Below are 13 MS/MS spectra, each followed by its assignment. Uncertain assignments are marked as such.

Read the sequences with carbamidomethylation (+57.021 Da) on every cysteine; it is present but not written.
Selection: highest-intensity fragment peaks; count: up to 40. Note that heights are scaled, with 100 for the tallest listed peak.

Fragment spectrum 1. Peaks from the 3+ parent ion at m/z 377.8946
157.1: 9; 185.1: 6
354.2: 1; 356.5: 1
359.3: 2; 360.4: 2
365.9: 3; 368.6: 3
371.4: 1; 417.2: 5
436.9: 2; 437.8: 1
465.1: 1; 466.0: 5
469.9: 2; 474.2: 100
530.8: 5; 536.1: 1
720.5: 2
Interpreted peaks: 720.5 y6; 417.2 y7^2 +I; 474.2 y8^2 +N; 530.8 y9^2 +I; 185.1 b2 +AI; 157.1 a2
Top hit: AININVDTK[+8.0142]K[+8.0142] (85%); something unlisted (15%)

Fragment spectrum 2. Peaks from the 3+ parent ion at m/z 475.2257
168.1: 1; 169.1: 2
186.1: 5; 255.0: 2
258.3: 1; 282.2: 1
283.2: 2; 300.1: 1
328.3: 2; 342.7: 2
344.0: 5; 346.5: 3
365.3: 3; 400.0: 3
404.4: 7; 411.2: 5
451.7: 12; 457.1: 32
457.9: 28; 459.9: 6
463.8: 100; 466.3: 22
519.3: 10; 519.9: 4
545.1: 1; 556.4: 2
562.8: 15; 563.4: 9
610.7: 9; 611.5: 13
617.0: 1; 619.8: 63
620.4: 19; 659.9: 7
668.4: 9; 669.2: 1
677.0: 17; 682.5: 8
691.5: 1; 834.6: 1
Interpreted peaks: 404.4 y7^2; 519.3 y9^2 +TE; 562.8 y10^2 +S; 619.8 y11^2 +N; 677.0 y12^2 +N; 451.7 y12^3; 186.1 b2 +AN; 459.9 y8-H2O^2; 169.1 b2-NH3
Top hit: ANNSTEDK[+8.0142]ASQDK[+8.0142] (99%)

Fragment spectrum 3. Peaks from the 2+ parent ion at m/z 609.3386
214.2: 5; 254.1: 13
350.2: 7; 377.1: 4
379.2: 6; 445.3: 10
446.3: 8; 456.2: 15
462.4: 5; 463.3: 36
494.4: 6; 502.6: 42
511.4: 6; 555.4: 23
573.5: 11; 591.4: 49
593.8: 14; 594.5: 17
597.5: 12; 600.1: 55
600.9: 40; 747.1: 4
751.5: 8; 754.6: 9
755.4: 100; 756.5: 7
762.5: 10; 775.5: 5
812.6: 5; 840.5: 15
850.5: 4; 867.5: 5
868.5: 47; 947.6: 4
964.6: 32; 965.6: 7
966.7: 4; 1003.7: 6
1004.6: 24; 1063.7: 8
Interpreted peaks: 254.1 y2 +VK[+8.0142]; 456.2 y4 +SD; 755.4 y7 +PSD; 868.5 y8 +L; 1004.6 y9 +K[+8.0142]; 502.6 y9^2; 214.2 b2 +NV; 350.2 b3 +K[+8.0142]; 463.3 b4 +L; 762.5 b7 +PSD; 964.6 b9 +SD; 1063.7 b10 +V; 850.5 y8-H2O; 445.3 b4-H2O; 947.6 b9-NH3; 600.1 p-H2O^2; 756.5 y7+i; 965.6 b9+i
Top hit: NVK[+8.0142]LPSDSDVK[+8.0142] (99%)

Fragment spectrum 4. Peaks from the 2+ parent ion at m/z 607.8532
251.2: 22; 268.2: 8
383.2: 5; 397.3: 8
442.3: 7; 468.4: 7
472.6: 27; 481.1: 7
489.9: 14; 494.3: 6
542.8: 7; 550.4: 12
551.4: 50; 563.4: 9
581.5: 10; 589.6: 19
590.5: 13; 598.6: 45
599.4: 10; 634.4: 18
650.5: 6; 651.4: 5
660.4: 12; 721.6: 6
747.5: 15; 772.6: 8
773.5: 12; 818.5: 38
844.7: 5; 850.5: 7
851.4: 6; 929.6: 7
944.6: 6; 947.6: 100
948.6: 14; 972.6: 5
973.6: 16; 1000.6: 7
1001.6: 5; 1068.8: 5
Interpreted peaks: none
Top hit: unidentified

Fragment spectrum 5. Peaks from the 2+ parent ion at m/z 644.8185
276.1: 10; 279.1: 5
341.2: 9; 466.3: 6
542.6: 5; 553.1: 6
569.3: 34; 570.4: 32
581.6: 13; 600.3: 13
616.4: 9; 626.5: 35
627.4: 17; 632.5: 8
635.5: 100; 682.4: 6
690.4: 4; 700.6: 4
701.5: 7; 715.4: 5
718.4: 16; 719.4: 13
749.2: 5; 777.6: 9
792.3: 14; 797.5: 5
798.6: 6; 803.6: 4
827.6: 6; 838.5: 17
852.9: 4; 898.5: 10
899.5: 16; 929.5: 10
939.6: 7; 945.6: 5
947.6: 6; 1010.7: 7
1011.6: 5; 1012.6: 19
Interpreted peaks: 466.3 y4; 581.6 y5 +D; 838.5 y7 +WA; 939.6 y8 +T; 1010.7 y9 +A; 279.1 b2 +YD; 690.4 b6-H2O; 1011.6 y9+i
Top hit: YDATWADLPTK[+8.0142] (80%); something unlisted (20%)

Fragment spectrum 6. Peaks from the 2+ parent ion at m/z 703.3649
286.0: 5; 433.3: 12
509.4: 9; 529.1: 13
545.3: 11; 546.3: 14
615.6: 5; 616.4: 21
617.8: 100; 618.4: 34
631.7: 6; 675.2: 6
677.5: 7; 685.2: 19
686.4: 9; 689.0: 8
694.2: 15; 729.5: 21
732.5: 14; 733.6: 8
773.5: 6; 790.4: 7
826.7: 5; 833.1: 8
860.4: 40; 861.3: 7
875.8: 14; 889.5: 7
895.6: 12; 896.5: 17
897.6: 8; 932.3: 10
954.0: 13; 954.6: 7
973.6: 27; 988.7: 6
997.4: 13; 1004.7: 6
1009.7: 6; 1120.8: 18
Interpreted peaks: 545.3 y5; 616.4 y6 +A; 729.5 y7 +L; 860.4 y8 +M; 973.6 y9 +I; 1120.8 y10 +F; 433.3 b3 +[+26.0157]-QMF; 546.3 b4 +I; 677.5 b5 +M; 790.4 b6 +L; 773.5 b6-NH3; 861.3 y8+i
Top hit: [+26.0157]-QMFIMLAPTAEK (85%); something unlisted (15%)

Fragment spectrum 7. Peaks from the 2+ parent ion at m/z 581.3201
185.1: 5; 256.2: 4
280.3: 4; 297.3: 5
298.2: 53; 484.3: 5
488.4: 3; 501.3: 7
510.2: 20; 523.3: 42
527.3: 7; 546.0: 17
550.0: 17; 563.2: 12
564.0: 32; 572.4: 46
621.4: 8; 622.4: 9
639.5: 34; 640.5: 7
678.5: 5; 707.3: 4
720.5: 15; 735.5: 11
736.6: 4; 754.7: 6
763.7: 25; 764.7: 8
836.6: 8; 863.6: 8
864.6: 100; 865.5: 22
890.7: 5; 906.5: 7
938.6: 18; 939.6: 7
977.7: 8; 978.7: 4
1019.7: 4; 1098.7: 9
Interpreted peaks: 484.3 y4; 977.7 y8; 546.0 y9^2 +L; 185.1 b2 +AL; 563.2 b5 +K[+8.0142]EI; 678.5 b6 +D; 572.4 p-H2O^2; 978.7 y8+i
Top hit: ALK[+8.0142]EIDEAEK[+8.0142] (35%); something unlisted (65%)

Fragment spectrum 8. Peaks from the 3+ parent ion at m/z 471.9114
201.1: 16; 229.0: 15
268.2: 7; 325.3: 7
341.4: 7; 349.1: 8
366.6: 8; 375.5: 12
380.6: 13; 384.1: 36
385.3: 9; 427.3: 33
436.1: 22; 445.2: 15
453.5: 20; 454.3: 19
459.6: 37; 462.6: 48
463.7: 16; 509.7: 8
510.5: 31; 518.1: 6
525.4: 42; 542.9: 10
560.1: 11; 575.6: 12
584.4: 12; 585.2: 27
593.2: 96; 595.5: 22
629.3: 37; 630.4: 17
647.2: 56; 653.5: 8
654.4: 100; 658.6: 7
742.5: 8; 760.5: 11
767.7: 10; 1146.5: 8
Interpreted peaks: 268.2 y2 +IK[+8.0142]; 525.4 y4 +EQ; 654.4 y5 +E; 767.7 y6 +I; 384.1 y6^2; 542.9 y9^2 +TSE; 593.2 y10^2 +T; 229.0 b2 +DL; 518.1 b5 +TTS; 647.2 b6 +E; 760.5 b7 +I; 380.6 b7^2; 445.2 b8^2 +E; 509.7 b9^2 +E; 1146.5 b10 +Q; 375.5 y6-H2O^2; 584.4 y10-H2O^2; 436.1 b8-H2O^2; 201.1 a2
Top hit: DLTTSEIEEQIK[+8.0142] (99%)

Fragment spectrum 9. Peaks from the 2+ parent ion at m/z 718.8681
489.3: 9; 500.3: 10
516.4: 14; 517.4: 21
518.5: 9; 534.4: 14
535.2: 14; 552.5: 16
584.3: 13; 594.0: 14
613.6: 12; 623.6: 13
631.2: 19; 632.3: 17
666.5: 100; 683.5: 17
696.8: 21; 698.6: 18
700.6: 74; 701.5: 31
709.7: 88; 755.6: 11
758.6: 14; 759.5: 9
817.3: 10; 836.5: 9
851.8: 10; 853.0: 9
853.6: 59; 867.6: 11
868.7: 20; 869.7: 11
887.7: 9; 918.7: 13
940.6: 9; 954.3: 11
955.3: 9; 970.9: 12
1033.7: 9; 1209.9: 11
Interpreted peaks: 1033.7 y9; 517.4 y9^2; 500.3 b5-H2O or y4-H2O; 918.7 y8 or b9; 709.7 p-H2O^2
Top hit: TATEDTSVILEEK with an M+1 precursor (90%)

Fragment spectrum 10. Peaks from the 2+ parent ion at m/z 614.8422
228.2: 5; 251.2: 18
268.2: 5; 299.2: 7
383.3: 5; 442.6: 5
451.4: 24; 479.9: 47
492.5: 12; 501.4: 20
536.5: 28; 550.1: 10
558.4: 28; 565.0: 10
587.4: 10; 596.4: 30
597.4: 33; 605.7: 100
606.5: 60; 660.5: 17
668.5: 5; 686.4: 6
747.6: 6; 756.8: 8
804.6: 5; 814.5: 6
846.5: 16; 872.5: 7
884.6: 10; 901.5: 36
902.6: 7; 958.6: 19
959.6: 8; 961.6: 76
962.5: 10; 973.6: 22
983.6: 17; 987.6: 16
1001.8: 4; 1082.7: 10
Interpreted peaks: 660.5 y6; 846.5 y8 +GE; 961.6 y9 +D; 268.2 b2 +[+26.0157]-LK; 383.3 b3 +D; 668.5 b6 +GEV; 884.6 b8 +SE; 983.6 b9 +V; 492.5 b9^2; 1082.7 b10 +V; 228.2 y2-H2O; 536.5 y10-H2O^2; 251.2 b2-NH3; 605.7 p-H2O^2; 962.5 y9+i
Top hit: [+26.0157]-LKDGEVSEVVK (55%); something unlisted (45%)

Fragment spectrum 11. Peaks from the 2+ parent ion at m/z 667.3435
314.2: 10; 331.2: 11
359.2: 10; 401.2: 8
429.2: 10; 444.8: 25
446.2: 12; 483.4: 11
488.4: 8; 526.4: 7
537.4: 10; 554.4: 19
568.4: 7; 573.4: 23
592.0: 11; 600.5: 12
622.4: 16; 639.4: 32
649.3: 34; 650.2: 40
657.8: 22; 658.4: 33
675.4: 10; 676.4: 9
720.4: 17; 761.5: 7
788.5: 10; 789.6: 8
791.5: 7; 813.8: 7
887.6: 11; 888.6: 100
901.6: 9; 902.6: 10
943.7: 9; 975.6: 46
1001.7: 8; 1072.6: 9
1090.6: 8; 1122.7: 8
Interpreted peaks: 573.4 y5; 720.4 y6 +F; 791.5 y7 +A; 888.6 y8 +P; 444.8 y8^2; 975.6 y9 +S; 488.4 y9^2; 1122.7 y10 +F; 359.2 b3 +[+26.0157]-QGF; 446.2 b4 +S; 761.5 b7 +PAF; 1090.6 b10 +TVE; 429.2 b4-NH3; 526.4 b5-NH3; 1072.6 b10-H2O; 331.2 a3; 658.4 p-H2O^2
Top hit: [+26.0157]-QGFSPAFTVEPK (80%); something unlisted (20%)

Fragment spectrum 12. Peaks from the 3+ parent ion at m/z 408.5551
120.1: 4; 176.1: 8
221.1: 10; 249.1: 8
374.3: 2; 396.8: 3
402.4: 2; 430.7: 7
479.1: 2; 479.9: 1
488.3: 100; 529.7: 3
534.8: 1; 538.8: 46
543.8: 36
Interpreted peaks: 430.7 y7^2; 488.3 y8^2 +D; 538.8 y9^2 +T; 249.1 b2 +FT; 221.1 a2
Top hit: FTDLNSPQK[+8.0142]R[+10.0083] (85%); something unlisted (15%)

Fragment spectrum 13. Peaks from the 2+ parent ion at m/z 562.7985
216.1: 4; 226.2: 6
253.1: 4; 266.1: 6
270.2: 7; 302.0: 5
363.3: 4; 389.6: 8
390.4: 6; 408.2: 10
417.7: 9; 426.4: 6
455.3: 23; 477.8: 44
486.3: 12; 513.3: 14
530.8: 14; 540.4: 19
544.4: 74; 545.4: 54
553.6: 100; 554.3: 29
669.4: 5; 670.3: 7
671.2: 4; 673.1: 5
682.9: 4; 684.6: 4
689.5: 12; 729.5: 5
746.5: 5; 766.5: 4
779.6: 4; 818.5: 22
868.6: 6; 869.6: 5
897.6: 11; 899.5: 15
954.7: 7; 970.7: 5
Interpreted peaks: 226.2 y2 +AK[+8.0142]; 455.3 y4 +ND; 689.5 y6 +FS; 818.5 y7 +E; 954.7 y8 +K[+8.0142]; 477.8 y8^2; 513.3 y9^2 +A; 670.3 b6; 899.5 b8 +ND; 970.7 b9 +A; 766.5 b7-H2O; 408.2 a4; 553.6 p-H2O^2
Top hit: VAK[+8.0142]EFSNDAK[+8.0142] (99%)

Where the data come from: The sample derives from Staphylococcus aureus subsp. aureus str. Newman. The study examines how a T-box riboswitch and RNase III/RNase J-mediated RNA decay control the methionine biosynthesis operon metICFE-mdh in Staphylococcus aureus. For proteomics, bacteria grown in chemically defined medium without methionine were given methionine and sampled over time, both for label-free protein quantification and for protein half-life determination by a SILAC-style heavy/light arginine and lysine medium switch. Protease used: trypsin. Fragment masses are of low resolution, good to about 0.5 m/z.